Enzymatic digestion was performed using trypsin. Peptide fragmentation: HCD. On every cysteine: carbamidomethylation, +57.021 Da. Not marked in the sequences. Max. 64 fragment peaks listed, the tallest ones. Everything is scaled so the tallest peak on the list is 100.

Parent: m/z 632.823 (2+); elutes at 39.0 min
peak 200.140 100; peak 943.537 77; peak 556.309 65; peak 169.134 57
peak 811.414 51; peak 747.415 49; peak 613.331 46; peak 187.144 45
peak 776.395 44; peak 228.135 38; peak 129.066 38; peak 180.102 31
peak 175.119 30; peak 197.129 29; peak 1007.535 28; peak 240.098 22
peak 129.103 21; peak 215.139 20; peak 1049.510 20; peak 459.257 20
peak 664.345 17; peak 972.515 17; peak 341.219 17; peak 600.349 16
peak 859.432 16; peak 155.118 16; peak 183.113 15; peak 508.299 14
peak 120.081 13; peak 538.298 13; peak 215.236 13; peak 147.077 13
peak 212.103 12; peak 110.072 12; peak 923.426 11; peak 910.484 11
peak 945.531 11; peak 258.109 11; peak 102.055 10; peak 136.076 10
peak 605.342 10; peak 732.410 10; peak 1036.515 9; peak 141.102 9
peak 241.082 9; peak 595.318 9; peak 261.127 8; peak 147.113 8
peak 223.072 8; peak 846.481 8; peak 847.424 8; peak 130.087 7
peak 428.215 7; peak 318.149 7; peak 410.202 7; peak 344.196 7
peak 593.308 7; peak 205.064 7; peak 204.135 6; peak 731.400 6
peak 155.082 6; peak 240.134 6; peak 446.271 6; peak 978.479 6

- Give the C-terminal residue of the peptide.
  Residue: arginine (R).

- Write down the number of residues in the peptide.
  11 residues long.

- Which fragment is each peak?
  102.055 -> a1+, 120.081 -> immonium F, 175.119 -> y1+, 240.098 -> b2-H2O+, 241.082 -> b2-NH3+, 258.109 -> b2+, 446.271 -> y4+, 593.308 -> y5+, 600.349 -> y6-CH4SO+, 664.345 -> y6+, 747.415 -> y7-CH4SO+, 811.414 -> y7+, 846.481 -> y8-CH4SO+, 910.484 -> y8+, 943.537 -> y9-CH4SO+, 1007.535 -> y9+

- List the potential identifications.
  EQPVFAM(ox)TGLR
Match probability: 95%
Alternative assignments: -
Apparently also in the isolation window: NILM(ox)YGPPGTGK (2+), giving 147.113 -> y1+, 204.135 -> y2+, 228.135 -> b2+, 341.219 -> b3+, 459.257 -> y5+, 556.309 -> y6+, 613.331 -> y7+, 776.395 -> y8+, 923.426 -> y9+, 1036.515 -> y10+